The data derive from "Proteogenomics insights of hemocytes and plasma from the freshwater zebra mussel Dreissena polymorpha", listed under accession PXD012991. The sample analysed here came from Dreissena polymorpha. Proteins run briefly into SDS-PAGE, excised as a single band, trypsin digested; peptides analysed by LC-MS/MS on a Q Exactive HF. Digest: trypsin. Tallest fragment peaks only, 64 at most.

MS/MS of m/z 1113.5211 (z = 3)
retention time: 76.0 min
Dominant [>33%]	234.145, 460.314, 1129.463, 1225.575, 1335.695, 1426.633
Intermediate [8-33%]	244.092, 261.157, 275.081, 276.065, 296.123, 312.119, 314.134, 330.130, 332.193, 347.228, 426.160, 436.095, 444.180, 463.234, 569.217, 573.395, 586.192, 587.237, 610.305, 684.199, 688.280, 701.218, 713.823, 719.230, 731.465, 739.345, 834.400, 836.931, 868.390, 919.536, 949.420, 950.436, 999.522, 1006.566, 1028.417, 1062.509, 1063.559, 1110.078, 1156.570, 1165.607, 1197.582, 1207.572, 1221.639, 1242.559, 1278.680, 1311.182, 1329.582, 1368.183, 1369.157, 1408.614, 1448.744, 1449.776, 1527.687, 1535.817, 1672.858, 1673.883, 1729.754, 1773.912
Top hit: EAENC[+57.0215]DC[+57.0215]LQGFQLTHSLGGGTGSGMGTLLISK (99%)
Formula: C138H224N40O50S3; Mass error: +1.1 ppm; Explained intensity: 47%; Cleavages seen: 18 of 31
Annotated peaks: y15 (1335.70), y2 (234.15), b21-18^2 (1129.46), y4 (460.31), y3 (347.23), y24-17^2 (1165.61), y17 (1535.82), b5-18 (586.19), y23^2 (1110.08), y14 (1278.68), y7 (731.47), b4-18 (426.16), y10 (1006.57), y5 (573.40), y21-17^2 (999.52), internal EN (244.09), b6-18 (701.22), y9 (919.54), internal C[+57.0215]DC[+57.0215] (436.10), y18 (1672.86), y13 (1221.64), b3-18 (312.12), y19 (1773.91), b6 (719.23), internal C[+57.0215]D (276.07), internal NC[+57.0215] (275.08), b3 (330.13), y27^2 (1368.18), y18^2 (836.93), b4 (444.18)
Probable co-eluting peptide: KSDLFQDDLYPDTASDTPSLTC[+57.0215]EEFMAGGK, charge 3, m/z 1113.50; its peaks: y3 (261.16), y4 (332.19), y5 (463.23), y6 (610.31), y7 (739.35), b7 (834.40), y8 (868.39), b8 (949.42), y9 (1028.42), b9 (1062.51), b10 (1225.58), y12 (1329.58), y13 (1426.63), y14 (1527.69)